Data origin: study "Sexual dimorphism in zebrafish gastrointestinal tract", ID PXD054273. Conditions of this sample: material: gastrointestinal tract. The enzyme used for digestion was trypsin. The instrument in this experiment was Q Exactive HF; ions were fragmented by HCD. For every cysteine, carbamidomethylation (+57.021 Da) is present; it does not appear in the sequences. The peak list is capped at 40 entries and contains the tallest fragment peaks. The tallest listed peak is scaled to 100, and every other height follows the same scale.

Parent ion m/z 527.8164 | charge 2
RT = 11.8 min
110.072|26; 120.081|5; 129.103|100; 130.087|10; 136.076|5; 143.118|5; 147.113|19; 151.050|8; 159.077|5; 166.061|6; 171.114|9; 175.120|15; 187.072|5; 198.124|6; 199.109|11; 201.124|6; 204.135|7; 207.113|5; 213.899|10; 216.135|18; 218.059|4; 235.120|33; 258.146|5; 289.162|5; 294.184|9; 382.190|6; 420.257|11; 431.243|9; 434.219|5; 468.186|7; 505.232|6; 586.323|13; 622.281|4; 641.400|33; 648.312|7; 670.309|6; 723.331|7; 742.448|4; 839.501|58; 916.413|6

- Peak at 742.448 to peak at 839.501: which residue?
  Delta = 97.053; match: proline (P) (residue mass 97.053).

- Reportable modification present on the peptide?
  No reportable modification.

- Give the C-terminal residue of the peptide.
  Residue: lysine (K).

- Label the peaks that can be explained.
  129.103 is y1-H2O | 130.087 is y1-NH3 | 147.113 is y1 | 198.124 is b2-H2O | 199.109 is b2-NH3 | 204.135 is y2 | 216.135 is b2 | 420.257 is y9^2+ | 641.400 is y7 | 742.448 is y8 | 839.501 is y9

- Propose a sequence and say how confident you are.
  SKPTPGLLGGK
Chance of being right: 99%

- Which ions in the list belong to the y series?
  y1, y2, y7, y8 and y9.

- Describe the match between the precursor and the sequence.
  Theoretical m/z = 527.8164, thus error = 0.0 ppm.

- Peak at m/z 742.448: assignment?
  At m/z 742.448: y8, corresponding to the last 8 residues (TPGLLGGK), charge 1+.